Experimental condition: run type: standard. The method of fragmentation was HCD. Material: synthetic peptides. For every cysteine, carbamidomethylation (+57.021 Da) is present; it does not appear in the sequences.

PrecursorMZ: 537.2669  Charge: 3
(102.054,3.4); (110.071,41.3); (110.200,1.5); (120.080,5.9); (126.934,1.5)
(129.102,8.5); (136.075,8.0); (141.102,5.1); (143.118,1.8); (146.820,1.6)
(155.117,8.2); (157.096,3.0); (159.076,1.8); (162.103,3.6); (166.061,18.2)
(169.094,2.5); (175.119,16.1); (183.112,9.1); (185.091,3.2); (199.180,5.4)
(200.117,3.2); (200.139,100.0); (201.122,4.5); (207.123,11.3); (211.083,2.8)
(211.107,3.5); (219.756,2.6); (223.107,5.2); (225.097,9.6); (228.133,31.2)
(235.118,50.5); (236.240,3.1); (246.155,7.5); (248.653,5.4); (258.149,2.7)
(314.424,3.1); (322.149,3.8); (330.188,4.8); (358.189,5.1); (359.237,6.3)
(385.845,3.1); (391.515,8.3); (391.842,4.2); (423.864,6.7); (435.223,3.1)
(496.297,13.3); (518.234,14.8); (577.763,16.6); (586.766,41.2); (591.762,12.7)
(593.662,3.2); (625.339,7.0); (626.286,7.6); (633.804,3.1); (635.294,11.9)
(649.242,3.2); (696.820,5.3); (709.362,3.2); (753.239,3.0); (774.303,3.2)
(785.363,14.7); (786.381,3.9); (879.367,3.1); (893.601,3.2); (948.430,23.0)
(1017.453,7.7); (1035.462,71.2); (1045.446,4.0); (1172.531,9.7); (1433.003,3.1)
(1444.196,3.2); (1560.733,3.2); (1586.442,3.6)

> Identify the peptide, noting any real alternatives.
NIIPHSYCEHIAR
Confidence: 0.99

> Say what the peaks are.
175.119 -> y1 +R, 246.155 -> y2 +A, 359.237 -> y3 +I, 496.297 -> y4 +H, 248.653 -> y4++, 625.339 -> y5 +E, 785.363 -> y6 +C, 948.430 -> y7 +Y, 1035.462 -> y8 +S, 518.234 -> y8++, 1172.531 -> y9 +H, 586.766 -> y9++, 635.294 -> y10++ +P, 423.864 -> y10+++, 228.133 -> b2 +NI, 626.286 -> b10++, 1017.453 -> y8-H2O, 577.763 -> y9-H2O++, 211.107 -> b2-NH3, 200.139 -> a2, 207.123 -> internal-PH-CO, 225.097 -> internal-HS, 235.118 -> internal-PH, 322.149 -> internal-PHS, 102.054 -> imm(E), 110.071 -> imm(H), 136.075 -> imm(Y)